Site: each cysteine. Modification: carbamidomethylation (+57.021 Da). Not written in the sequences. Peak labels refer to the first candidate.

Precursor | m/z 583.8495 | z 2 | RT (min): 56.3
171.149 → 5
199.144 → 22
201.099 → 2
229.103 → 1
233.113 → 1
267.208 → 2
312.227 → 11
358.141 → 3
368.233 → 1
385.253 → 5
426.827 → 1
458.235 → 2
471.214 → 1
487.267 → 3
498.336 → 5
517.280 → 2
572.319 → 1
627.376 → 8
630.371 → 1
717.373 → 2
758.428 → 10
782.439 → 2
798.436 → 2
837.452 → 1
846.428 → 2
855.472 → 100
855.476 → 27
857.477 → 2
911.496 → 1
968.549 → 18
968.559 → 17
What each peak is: 385.25 y3, 498.34 y4, 627.38 y5, 758.43 y6, 855.48 y7, 968.56 y8, 199.14 b2, 312.23 b3, 782.44 b7, 368.23 y3-NH3, 837.45 y7-H2O, 171.15 a2, 358.14 int(PME)
Peptide call: VVLPMELPIR
P(correct): 99%
Modified residues: none | Calculated monoisotopic mass: 1165.6893 Da | Precursor error: -4.2 ppm | Explained intensity: 45% | Backbone bonds with an ion: 6 of 9 | Precursor neutral mass: 1165.684 Da

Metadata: The proteins underwent trypsin digestion.